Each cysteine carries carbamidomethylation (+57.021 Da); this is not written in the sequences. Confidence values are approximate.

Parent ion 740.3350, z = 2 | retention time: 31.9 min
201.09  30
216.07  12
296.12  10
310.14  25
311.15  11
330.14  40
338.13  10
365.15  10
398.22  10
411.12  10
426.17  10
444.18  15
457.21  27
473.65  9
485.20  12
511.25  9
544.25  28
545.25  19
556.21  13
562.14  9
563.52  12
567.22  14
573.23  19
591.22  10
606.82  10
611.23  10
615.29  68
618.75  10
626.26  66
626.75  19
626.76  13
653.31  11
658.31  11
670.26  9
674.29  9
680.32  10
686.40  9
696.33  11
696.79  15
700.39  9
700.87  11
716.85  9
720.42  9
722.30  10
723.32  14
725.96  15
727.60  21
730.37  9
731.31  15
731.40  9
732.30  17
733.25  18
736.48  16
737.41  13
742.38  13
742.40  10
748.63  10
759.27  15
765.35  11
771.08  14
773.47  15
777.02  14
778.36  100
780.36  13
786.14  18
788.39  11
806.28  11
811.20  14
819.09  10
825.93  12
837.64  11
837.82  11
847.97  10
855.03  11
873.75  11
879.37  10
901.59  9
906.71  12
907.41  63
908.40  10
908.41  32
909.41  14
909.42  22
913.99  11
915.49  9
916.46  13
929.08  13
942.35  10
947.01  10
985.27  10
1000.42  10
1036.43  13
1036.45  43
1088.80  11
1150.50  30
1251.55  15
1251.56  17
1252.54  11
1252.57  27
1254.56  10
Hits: {"DITNEEYASFYK": 0.99}
Mods: none
Precursor mass error: -0.7 ppm
Matched intensity: 39%
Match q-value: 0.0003
Protein match: Heat shock protein 90 (Q6WGI6)
Protein positions: 251-262
Precursor neutral mass: 1478.655 Da
Order not shown by the fragments: D1-I2, Y11-K12
Assigned peaks: y2 310.14, y3 457.21, y4 544.25, y5 615.29, y6 778.36, y7 907.41, y8 1036.45, y9 1150.50, y10 1251.56, y10(2+) 626.26, b3 330.14, b4 444.18, b5 573.23, b4-18 426.17, b5-17 556.21, a2 201.09, prec-18(2+) 731.31, y7 iso1 908.40, y10 iso1 1252.54

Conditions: The sample derives from Euglena gracilis. Sample conditions: strain: NIES-48; material: cells; treatment: anaerobic (sealed, dark, no shaking, 2 days); medium: nitrogen-free modified Cramer-Myers medium pH 3.5; extract: K-epsilon-GG ubiquitin remnant peptide enrichment; method: timsTOF HT, 60 min gradient, DDA. Peptides were generated by digestion with trypsin. Fragment m/z values are accurate only to about 0.5.